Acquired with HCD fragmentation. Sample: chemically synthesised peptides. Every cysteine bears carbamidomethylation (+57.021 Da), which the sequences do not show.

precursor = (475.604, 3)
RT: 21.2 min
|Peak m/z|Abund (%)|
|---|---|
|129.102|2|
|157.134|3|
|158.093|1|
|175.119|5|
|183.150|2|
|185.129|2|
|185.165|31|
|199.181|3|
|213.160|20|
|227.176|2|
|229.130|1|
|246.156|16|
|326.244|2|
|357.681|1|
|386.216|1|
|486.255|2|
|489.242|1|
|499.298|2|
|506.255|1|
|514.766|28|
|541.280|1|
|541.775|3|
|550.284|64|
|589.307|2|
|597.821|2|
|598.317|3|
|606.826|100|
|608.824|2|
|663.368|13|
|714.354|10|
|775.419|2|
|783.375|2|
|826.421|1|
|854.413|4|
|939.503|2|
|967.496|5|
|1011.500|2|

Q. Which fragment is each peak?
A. [(157.134, "internal LA-28"), (158.093, "y1-17"), (175.119, "y1"), (185.129, "internal LA"), (185.165, "a2"), (199.181, "internal LL-28"), (213.160, "b2"), (227.176, "internal LL"), (229.130, "y2-17"), (246.156, "y2"), (326.244, "b3"), (357.681, "y7(2+)"), (386.216, "internal AGTR"), (486.255, "y9(2+)"), (489.242, "y5"), (506.255, "y10-17(2+)"), (514.766, "y10(2+)"), (541.280, "y11-18(2+)"), (541.775, "y11-17(2+)"), (550.284, "y11(2+)"), (597.821, "y12-18(2+)"), (598.317, "y12-17(2+)"), (606.826, "y12(2+)"), (663.368, "y13(2+)"), (714.354, "y7"), (1011.500, "y10-17")]

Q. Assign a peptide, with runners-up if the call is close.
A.
- VLLAGTRPQGGEAR, probability 0.99

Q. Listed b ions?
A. b2 and b3.

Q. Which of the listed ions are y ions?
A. y1, y2, y5, y7, y9, y10, y11, y12 and y13.

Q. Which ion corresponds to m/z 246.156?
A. Peak at m/z 246.156, assigned y2: the last 2 residues (AR), charge 1+.